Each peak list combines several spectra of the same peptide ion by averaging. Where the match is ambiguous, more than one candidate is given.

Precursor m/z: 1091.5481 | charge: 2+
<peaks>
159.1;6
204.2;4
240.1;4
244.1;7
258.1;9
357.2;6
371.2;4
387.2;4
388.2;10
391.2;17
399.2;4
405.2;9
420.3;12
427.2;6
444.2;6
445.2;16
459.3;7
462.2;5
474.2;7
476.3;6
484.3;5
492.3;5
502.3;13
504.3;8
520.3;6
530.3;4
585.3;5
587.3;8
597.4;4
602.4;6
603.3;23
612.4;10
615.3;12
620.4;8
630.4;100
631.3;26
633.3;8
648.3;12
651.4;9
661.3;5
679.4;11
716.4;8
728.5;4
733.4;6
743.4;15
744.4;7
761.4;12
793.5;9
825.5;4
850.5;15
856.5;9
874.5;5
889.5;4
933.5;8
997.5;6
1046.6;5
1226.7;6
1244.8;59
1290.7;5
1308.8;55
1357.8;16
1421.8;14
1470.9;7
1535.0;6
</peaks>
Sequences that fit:
1. QEFGWIIPTLM[+15.9949]GYPLSEGK (99%)
Modifications: oxidation on M11
Monoisotopic mass: 2181.0816 Da
Intensity explained: 53%
Bond coverage: 12 of 18
Interpreted peaks:
imm. W: 159.1
y2: 204.2
b2-H2O: 240.1
b2: 258.1
b3-H2O: 387.2
b3-NH3: 388.2
b3: 405.2
y4: 420.3
b4-H2O: 444.2
b4-NH3: 445.2
b4: 462.2
y11-H2O^2: 597.4
y6-H2O: 612.4
a5: 620.4
y6: 630.4
b5: 648.3
a6: 733.4
b6-H2O: 743.4
b6: 761.4
y7: 793.5
y8: 850.5
b7-H2O: 856.5
b7: 874.5
y16^2: 889.5
y9: 997.5
y12-H2O: 1290.7
y12: 1308.8
y13: 1421.8
y14: 1535.0

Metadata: The sample under study is from Rattus norvegicus. Fragmentation by CID. Fragments were measured at unit resolution, so match them within 0.5 m/z.